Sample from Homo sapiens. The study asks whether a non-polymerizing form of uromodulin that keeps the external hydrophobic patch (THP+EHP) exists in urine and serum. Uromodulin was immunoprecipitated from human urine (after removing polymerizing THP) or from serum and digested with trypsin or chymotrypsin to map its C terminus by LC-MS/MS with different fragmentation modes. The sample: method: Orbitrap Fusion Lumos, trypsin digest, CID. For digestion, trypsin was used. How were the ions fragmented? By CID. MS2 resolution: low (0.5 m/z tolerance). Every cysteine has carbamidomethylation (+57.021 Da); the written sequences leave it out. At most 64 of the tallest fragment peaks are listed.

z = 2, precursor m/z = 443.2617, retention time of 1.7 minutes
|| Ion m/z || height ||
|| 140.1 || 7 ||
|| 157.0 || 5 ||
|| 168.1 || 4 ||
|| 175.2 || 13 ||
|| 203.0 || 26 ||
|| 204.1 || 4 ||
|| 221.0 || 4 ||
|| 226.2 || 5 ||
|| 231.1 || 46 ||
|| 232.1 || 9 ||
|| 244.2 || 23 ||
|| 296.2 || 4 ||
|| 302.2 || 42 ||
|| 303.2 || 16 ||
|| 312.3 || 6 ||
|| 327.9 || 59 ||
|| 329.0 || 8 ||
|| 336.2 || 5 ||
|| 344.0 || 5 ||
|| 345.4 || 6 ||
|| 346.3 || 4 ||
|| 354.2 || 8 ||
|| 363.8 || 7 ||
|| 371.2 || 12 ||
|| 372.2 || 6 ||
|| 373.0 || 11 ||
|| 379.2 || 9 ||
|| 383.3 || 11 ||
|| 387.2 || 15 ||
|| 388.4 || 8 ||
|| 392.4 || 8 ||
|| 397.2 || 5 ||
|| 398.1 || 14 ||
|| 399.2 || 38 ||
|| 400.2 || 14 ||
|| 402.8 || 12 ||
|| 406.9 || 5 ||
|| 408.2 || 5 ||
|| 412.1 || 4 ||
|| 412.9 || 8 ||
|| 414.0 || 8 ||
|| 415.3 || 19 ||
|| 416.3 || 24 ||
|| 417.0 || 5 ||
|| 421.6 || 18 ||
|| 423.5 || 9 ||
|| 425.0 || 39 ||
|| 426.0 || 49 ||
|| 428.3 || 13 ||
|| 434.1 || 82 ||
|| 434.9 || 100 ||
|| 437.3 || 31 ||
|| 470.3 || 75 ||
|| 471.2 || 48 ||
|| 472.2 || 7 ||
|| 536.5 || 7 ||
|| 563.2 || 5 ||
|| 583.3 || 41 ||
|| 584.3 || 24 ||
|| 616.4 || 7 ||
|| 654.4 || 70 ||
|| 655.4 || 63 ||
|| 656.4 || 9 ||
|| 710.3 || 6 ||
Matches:
  GALEVLGAR (about even, 50%)
  GVSEPLKR (less likely, 5%)
  none of these (about even, 45%)
More than one peptide fits the precursor and some of the fragments.
Precursor neutral mass: 884.509 Da
Peak identities, assuming the first: [(434.1, "prec-H2O++"), (470.3, "b5"), (583.3, "b6"), (416.3, "y4"), (303.2, "y3"), (175.2, "y1"), (371.2, "b4"), (379.2, "y7++")]